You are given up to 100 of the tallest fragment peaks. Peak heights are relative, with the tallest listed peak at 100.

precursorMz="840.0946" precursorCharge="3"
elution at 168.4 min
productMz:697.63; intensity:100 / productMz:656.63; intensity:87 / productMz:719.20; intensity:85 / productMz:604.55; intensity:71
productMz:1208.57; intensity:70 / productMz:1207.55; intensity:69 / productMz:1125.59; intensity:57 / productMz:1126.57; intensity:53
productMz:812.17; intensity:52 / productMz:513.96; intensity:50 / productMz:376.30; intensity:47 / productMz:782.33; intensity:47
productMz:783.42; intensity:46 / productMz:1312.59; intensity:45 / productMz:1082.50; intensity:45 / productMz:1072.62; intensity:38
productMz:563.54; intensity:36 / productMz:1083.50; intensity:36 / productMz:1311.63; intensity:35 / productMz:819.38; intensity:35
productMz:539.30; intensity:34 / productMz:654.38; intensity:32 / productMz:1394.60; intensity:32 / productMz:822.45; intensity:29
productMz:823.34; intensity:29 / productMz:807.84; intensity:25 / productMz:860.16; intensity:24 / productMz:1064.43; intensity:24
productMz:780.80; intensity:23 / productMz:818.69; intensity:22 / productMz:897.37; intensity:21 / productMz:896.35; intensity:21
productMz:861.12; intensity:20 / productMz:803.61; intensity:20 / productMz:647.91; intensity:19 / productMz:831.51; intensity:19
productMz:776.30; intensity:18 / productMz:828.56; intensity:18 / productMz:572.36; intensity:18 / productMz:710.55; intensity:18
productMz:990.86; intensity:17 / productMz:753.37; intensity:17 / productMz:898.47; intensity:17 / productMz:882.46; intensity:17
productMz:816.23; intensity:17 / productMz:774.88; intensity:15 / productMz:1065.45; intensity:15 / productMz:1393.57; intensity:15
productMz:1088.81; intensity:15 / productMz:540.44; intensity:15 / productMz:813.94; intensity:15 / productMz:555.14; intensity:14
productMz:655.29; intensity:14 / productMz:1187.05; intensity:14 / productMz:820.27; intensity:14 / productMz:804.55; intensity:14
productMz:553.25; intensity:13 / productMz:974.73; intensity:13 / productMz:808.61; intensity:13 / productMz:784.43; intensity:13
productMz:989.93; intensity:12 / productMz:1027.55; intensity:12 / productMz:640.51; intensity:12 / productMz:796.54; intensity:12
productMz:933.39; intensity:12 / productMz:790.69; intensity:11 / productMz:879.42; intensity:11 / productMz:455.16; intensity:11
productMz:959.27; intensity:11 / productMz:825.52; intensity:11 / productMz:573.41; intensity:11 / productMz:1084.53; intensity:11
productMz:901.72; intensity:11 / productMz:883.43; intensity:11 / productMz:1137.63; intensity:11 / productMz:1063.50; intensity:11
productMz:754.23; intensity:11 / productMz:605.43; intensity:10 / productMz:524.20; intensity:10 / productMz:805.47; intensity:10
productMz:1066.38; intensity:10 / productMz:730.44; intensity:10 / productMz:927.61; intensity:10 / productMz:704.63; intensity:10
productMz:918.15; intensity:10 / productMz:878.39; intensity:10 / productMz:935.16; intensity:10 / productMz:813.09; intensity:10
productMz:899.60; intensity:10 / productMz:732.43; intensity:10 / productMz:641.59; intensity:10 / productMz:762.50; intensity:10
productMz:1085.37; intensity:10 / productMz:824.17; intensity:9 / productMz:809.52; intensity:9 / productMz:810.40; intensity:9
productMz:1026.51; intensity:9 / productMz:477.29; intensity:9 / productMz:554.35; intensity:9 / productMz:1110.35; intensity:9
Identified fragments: y1 +K[+229.1629] = 376.30 | y2 +Y = 539.30 | y3 +D = 654.38 | y4 +Q = 782.33 | y10(2+) = 719.20 | y16(2+) = 1088.81 | b9 = 896.35 | b10 +W = 1082.50 | b9-17 = 879.42 | y11(2+) or b15(2+) = 812.17 | b9-18 or y5-17 = 878.39 | y2 isotope = 540.44 | y3 isotope = 655.29 | b10 isotope = 1083.50
ID: ALGTPNNEVWPEVESLQDYK[+229.1629]
Match confidence: secure, 99%
PTMs: a TMT 6/10/11-plex tag on K20 | Formula: C110[13C]4H173N26[15N]O37 | Calculated mass: 2517.2590 Da | Share of listed intensity explained: 20% | Taxon: Homo sapiens | Precursor neutral mass: 2517.262 Da

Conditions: The material is from Homo sapiens. The study develops small-molecule molecular glues that reprogram the CRL4-CRBN E3 ligase to degrade the Treg transcription factor Helios. Global proteomics in Jurkat cells treated with DMSO (triplicate) or 1 µM of compound ALV1 or ALV2 for 4 hours assesses degradation selectivity, with all conditions multiplexed in one TMT 11-plex pool analysed as 24 fractions. The digest was prepared with trypsin. Which instrument and fragmentation? Orbitrap Fusion Lumos and CID. Fragment tolerance: 0.5 m/z.